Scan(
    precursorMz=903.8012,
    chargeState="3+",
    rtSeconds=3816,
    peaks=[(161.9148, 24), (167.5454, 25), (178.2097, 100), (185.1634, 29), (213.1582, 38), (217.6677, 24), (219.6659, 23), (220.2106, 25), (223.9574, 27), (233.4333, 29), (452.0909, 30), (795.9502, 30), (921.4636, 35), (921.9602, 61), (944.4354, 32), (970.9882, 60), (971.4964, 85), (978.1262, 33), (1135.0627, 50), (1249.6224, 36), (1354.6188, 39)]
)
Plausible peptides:
1. VLEVDNVVIC(cam)AGQEPVRDLEDALR, tentative
Neutral mass: 2708.382 Da
Assigned peaks: {"y16^2": 921.4636, "y17^2": 970.9882, "y20^2": 1135.0627, "b2": 213.1582, "a2": 185.1634, "y16^2 isotope": 921.9602, "y17^2 isotope": 971.4964}

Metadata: Material from Mycolicibacterium smegmatis was analysed. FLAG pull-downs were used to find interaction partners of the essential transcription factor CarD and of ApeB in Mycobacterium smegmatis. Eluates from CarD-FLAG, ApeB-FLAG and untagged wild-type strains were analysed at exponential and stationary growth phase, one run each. Experimental condition: material: cells; genotype: wild type (untagged); time: stationary phase (24 h); medium: Middlebrook 7H9 with 0.2% glycerol and 0.05% Tween 80; extract: anti-FLAG immunoprecipitation eluate. The peptides come from proteins digested with trypsin. Instrument = Orbitrap Fusion Lumos; fragmentation = HCD.